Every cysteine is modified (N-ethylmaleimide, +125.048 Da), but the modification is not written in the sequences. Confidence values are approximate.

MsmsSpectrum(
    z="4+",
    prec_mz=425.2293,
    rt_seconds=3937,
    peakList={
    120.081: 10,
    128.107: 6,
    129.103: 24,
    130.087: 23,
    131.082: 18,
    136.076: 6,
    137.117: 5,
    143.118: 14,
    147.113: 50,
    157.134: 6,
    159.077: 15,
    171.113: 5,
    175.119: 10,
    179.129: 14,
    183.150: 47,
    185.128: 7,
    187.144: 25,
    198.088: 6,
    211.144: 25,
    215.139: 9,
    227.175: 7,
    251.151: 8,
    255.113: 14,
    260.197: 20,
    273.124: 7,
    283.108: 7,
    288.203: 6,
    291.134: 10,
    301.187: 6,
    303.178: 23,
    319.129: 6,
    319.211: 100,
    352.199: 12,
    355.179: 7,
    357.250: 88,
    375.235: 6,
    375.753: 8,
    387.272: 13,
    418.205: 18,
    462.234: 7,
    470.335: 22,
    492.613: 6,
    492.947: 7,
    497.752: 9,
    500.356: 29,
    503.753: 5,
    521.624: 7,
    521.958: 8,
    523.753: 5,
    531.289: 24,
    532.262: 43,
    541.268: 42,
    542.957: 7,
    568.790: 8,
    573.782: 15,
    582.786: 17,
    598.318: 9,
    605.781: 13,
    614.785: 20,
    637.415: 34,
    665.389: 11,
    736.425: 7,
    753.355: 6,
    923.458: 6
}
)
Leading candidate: ASGLDKHGLDSM[+15.9949]LPIK (firm, 99%)
Mods: oxidation on M12; Elemental formula: C73H124N20O24S; Theoretical neutral mass: 1696.8818 Da; Matched intensity: 39%; Cleavages seen: 8 of 15; Protein: Dipeptidase B, isoform A (Dip-B, Q9VFQ9); Organism: Drosophila melanogaster; Measured neutral mass: 1696.888 Da; Stretches of unproven order: G3-D10
Peak assignments:
m/z 147.113: y(1)
m/z 260.197: y(2)
m/z 357.250: y(3)
m/z 179.129: y(3)(2+)
m/z 470.335: y(4)
m/z 542.957: y(15)(3+)
m/z 159.077: b(2)
m/z 497.752: b(10)(2+)
m/z 541.268: b(11)(2+)
m/z 614.785: b(12)(2+)
m/z 129.103: y(1)-H2O
m/z 130.087: y(1)-NH3
m/z 198.088: b(3)-H2O
m/z 532.262: b(11)-H2O(2+)
m/z 605.781: b(12)-H2O(2+)
m/z 131.082: a(2)

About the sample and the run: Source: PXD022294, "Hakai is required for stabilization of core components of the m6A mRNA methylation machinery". Sample from Drosophila melanogaster. Conditions of this sample: strain: S2R+; material: cells; silac mix: Hakai knockdown (heavy) vs lacZ control knockdown (light), forward. Proteolytic enzyme: trypsin. These are HCD spectra acquired on Q Exactive Plus.